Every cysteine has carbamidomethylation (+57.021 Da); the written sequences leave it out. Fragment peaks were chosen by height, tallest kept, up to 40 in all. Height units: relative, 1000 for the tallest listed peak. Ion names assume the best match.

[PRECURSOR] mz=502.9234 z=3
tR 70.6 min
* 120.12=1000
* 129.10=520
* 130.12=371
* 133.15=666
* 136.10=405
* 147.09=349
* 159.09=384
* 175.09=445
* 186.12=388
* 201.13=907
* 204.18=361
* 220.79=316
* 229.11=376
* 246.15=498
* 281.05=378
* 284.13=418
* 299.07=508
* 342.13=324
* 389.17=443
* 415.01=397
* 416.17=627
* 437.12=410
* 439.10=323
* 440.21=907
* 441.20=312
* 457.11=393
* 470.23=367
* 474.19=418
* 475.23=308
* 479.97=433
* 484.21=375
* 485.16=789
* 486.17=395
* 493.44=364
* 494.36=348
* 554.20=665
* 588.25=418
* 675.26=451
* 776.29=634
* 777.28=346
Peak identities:
- y1 +R, 175.09
- y2 +A, 246.15
- y4 +PP, 440.21
- y8²⁺, 474.19
- b2 +NA, 186.12
- b3 +I, 299.07
- y5 or y9²⁺, 554.20
- imm. F, 120.12
- y4 13C, 441.20
Peptide candidates: {"NAITCFFVNPPAR": "99%"}
Formula: C68H103N19O18S; Precursor mass error: +2.3 ppm; Bond coverage: 6 of 12; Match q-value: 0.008; Species: Exaiptasia diaphana; Precursor neutral mass: 1505.748 Da; Order not fixed by the main ion series: N1-A2, T4-C5, F6-N9

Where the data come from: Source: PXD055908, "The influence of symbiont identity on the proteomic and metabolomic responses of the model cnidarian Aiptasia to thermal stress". The biological material was derived from Exaiptasia diaphana. The study asks how the identity of the dinoflagellate symbiont (native Breviolum minutum versus non-native Symbiodinium microadriaticum or Durusdinium trenchii) shapes the host proteome and metabolome response of the anemone Aiptasia to heat stress. Inoculated anemones were kept at control temperature or ramped to 32 °C, with 5 replicate jars per symbiont and temperature, and the host fraction was analysed. Sample details: material: host tissue fraction (symbionts removed). The digest was prepared with trypsin. Instrument: Orbitrap Fusion Lumos (fragmentation by HCD). The fragment scans are low resolution (about ±0.5 m/z).